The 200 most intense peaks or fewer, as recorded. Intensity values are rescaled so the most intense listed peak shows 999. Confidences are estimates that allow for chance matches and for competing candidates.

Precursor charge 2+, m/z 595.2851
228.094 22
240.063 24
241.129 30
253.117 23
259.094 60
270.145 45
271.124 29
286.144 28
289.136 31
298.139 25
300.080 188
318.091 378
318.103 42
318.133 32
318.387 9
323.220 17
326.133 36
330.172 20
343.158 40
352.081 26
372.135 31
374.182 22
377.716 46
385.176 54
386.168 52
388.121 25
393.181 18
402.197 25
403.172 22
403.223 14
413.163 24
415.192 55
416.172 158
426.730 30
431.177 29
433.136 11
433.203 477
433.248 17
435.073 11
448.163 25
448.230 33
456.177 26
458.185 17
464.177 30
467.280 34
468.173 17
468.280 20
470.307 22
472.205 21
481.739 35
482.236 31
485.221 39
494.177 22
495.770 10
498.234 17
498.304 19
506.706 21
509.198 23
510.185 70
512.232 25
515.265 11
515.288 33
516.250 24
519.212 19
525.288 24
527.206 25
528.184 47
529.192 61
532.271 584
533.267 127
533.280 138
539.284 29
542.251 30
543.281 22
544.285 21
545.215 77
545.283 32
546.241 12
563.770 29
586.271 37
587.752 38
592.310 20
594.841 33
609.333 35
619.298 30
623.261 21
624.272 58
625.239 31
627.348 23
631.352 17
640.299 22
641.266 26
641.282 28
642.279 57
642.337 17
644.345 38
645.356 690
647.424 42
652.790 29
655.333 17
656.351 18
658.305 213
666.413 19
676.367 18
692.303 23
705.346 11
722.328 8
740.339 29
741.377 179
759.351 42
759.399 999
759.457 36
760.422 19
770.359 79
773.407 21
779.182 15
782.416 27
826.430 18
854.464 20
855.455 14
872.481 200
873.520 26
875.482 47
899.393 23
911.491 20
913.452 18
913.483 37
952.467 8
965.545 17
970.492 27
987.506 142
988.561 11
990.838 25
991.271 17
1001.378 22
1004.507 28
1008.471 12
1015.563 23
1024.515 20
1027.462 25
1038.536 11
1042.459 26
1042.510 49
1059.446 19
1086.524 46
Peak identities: y6 759.399, y5 645.356, y4 532.271, y3 433.203, b3 318.091, b6 658.305, y7 872.481, b3-H2O 300.080, y6-H2O 741.377, y3-NH3 416.172, y8 987.506, y4 13C 533.280, b5 545.215, y2-H2O 259.094, y3-H2O 415.192, b9 1042.510, b5-NH3 528.184, internal-DLN 343.158, b8 913.483, b8-H2O++ 448.230, b4 431.177, b7-NH3 740.339, b6-NH3 641.282, y8-NH3 970.492, b5-H2O 527.206, b4-H2O 413.163, y5-H2O 627.348, b6-H2O 640.299, y7-H2O 854.464, b9-H2O 1024.515, internal-LVRE 498.304, y7-NH3 855.455
Peptide matches:
1. DSDLNLVREE: 99%
Monoisotopic mass: 1188.5622 Da; Share of listed intensity explained: 62%; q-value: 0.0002; Protein: Thiol:disulfide interchange protein tlpA (CCNA_02293, A0A0H3CAB2); Residues: 135-144; Species: Caulobacter vibrioides; Neutral mass: 1188.556 Da; Peptide ends: one end was not made by the enzyme

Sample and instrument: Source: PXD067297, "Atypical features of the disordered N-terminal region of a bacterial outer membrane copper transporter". The sample material stems from Caulobacter vibrioides NA1000. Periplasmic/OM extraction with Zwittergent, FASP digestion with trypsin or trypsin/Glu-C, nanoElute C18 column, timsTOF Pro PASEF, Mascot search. Conditions of this sample: strain: NA1000; medium: PYE. The protein sample was treated with trypsin for digestion. Tandem mass spectra were obtained on timsTOF Pro.